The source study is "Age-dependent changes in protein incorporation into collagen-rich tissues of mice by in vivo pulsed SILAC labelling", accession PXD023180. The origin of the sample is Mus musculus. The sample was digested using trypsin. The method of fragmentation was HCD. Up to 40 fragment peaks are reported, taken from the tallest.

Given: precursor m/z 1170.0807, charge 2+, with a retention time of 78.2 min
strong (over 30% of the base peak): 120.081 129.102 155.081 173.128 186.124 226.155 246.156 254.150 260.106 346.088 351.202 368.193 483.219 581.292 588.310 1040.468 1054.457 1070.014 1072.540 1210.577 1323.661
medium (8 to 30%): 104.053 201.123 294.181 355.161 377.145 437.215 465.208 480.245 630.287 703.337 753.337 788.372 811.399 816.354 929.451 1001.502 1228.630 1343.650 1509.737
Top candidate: SLPGVNDFWLGINDMVTEGKF (90%)
Mods: none | Formula: C107H159N25O32S | Theoretical neutral mass: 2338.1304 Da | Precursor error: +7.0 ppm | Bond coverage: 10 of 20 | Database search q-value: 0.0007 | Taxon: Mus musculus | Specificity: one end was not made by the enzyme | Order taken from the database: S1-L2, P3-F8, G11-I12, N13-D14, M15-V16, K20-F21
Explained peaks: 294.181 y2 +KF; 351.202 y3 +G; 480.245 y4 +E; 581.292 y5 +T; 811.399 y7 +MV; 1040.468 y9 +ND; 1210.577 y11 +GI; 1323.661 y12 +L; 1509.737 y13 +W; 1070.014 y19²⁺; 201.123 b2 +SL; 173.128 a2; 254.150 internal PGV; 368.193 internal PGVN; 377.145 internal NDF; 483.219 internal PGVND; 630.287 internal PGVNDF; 104.053 immonium M; 120.081 immonium F